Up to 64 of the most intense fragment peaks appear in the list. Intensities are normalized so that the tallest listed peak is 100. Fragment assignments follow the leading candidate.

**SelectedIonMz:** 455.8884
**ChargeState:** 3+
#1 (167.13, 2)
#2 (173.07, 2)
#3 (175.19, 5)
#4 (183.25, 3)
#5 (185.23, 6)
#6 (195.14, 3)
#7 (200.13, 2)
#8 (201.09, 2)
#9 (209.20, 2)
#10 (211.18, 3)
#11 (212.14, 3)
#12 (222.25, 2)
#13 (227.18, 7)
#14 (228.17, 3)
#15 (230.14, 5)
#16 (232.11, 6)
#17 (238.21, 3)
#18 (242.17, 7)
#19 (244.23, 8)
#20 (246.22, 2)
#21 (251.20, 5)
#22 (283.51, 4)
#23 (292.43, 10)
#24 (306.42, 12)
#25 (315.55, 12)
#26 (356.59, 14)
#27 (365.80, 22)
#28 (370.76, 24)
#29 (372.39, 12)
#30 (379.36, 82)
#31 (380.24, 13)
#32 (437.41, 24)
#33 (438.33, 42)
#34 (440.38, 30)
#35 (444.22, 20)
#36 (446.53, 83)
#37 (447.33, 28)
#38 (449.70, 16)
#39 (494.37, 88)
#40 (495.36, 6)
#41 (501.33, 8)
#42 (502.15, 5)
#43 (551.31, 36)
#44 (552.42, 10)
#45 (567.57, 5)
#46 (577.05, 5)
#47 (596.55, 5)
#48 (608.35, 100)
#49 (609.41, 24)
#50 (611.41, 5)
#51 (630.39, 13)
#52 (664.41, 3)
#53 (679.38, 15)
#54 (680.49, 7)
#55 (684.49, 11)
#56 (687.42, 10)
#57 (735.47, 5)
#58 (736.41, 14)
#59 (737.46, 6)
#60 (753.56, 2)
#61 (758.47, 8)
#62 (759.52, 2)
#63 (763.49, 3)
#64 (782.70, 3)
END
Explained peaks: 175.19: y1+, 232.11: y2+, 379.36: y3+, 551.31: y5+, 608.35: y6+, 679.38: y7+, 736.41: y8+, 244.23: b2+, 372.39: b3+, 501.33: b4+, 630.39: b5+, 687.42: b6+, 758.47: b7+, 227.18: b2-NH3+, 370.76: b7-H2O++, 494.37: y4+ or b10++, 380.24: y3+ 13C, 552.42: y5+ 13C, 609.41: y6+ 13C, 680.49: y7+ 13C, 737.46: y8+ 13C, 759.52: b7+ 13C
Ranked matches:
- SRKEEGAGGDFGR (confidence 0.99)
Calculated monoisotopic mass: 1364.6433 Da; Intensity explained: 54%; Cleavages seen: 10 of 12; Protein match: Cell envelope-related transcriptional attenuator (NWMN_2211, A0A0H3KIE3); Location: 207-219; Taxon: Staphylococcus aureus

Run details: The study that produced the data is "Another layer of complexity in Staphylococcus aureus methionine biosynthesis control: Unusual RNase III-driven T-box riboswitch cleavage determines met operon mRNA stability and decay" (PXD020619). Derived from Staphylococcus aureus subsp. aureus str. Newman. Sample conditions: strain: Newman; material: cells; medium: chemically defined medium without methionine; treatment: methionine addition after methionine deprivation; dose: 10 mM methionine. Proteolysis was carried out with trypsin. MS2 resolution: low (0.5 m/z tolerance).